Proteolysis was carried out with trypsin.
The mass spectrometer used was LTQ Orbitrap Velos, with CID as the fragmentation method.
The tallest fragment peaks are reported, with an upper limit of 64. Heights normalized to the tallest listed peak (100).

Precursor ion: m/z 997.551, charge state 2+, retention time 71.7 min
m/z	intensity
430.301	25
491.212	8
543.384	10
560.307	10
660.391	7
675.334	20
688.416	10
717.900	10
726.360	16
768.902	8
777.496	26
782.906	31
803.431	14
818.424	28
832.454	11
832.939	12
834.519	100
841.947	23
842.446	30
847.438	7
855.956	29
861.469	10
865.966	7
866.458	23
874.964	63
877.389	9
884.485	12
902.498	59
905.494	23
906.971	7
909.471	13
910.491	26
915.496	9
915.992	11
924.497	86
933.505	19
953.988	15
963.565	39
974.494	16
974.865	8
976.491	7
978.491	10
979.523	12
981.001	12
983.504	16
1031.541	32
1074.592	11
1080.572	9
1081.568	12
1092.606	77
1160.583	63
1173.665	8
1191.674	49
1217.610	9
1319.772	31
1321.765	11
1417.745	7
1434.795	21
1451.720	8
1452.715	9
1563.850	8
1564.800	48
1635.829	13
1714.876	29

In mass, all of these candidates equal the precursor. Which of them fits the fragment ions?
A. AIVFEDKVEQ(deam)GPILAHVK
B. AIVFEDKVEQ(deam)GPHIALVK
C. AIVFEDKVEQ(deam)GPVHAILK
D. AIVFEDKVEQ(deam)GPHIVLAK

Chosen: B (AIVFEDKVEQ(deam)GPHIALVK). Count of matched b and y ions: 21 for A, 29 for B, 20 for C and 27 for D.

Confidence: 99%
Identified fragments: 430.30 = y4, 491.21 = internal VFED, 543.38 = y5, 560.31 = b5, 660.39 = y12++, 675.33 = b6, 717.90 = y13++, 726.36 = b13++, 777.50 = y7, 782.91 = b14++, 803.43 = b7, 818.42 = b15++, 834.52 = y8, 847.44 = y15-NH3++, 855.96 = y15++, 865.97 = b16-H2O++, 866.46 = b16-NH3++, 874.96 = b16++, 884.49 = b8-H2O, 902.50 = b8, 905.49 = y16++, 915.50 = b17-H2O++, 915.99 = b17-NH3++, 924.50 = b17++, 963.57 = y9, 1031.54 = b9, 1074.59 = y10-H2O, 1092.61 = y10, 1160.58 = b10, 1173.67 = y11-H2O, 1191.67 = y11, 1217.61 = b11, 1319.77 = y12, 1434.80 = y13, 1451.72 = b13, 1452.72 = b13 M+1, 1563.85 = y14, 1564.80 = b14, 1635.83 = b15